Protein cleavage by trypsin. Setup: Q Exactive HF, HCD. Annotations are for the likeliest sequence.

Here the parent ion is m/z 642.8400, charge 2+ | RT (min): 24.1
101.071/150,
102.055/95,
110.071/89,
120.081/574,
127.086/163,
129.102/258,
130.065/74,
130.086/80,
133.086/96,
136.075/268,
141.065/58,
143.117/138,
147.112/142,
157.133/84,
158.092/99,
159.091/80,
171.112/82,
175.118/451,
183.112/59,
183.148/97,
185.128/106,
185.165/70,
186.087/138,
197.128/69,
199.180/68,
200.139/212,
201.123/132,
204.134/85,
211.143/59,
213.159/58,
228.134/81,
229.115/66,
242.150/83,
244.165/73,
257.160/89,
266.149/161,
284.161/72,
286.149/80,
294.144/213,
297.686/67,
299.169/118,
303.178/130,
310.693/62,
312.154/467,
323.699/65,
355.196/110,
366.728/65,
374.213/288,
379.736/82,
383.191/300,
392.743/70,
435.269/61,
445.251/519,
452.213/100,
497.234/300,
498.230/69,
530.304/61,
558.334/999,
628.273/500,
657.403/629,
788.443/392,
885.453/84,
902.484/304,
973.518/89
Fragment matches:
y1 +R	175.12
y2 +Q	303.18
y3 +A	374.21
y4 +A	445.25
y5 +L	558.33
y6 +V	657.40
y7 +M	788.44
y8 +N	902.48
y9 +A	973.52
b3 +[-17.0265]-QSL	312.15
b4 +A	383.19
b5 +N	497.23
b6 +M	628.27
y1-NH3	158.09
y2-NH3	286.15
y8-NH3	885.45
b3-H2O	294.14
a3	284.16
a4	355.20
int(LA-CO)	157.13
int(SL-H2O)	183.11
int(LA)	185.13
int(VL-CO)	185.17
int(AN)	186.09
int(SL)	201.12
int(VL)	213.16
int(LAN)	299.17
imm. Q	101.07
Leading candidate: [-17.0265]-QSLANMVLAAQR
Assignment confidence: 0.99
PTMs: cyclisation to pyroglutamate on the N-terminus
Chemical formula: C54H93N17O17S
Calculated mass: 1283.6656 Da
Mass error: -0.1 ppm
Matched intensity: 63%
Bonds covered: 9 of 11
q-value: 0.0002
Observed mass: 1283.665 Da
Order taken from the database: Q1-L3